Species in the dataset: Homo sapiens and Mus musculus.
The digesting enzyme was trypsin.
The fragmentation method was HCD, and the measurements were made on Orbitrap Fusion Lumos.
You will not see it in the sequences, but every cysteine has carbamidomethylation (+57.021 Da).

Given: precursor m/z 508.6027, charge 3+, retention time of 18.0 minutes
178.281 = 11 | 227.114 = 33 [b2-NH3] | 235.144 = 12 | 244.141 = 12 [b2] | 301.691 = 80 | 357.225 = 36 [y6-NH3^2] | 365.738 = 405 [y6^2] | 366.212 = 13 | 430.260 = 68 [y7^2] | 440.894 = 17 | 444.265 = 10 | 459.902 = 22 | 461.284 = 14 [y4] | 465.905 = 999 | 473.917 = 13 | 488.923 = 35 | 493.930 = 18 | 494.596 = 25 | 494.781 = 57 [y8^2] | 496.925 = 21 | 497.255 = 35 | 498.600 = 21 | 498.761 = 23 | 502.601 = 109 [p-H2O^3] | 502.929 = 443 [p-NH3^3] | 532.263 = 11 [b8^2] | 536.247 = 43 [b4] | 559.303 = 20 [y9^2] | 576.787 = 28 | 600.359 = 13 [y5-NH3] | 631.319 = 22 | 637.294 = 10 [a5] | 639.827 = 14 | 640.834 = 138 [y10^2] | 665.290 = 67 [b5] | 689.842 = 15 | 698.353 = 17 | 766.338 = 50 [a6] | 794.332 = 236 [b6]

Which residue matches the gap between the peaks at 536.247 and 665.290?
For a gap of 129.043, the match is glutamate (E), with residue mass 129.043.

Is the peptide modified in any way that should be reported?
The answer is no.

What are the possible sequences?
SRYEEELRTRGK
Confidence: secure, 99%

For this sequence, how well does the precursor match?
The theoretical value, m/z 508.6023, yields a relative error of +0.7 ppm.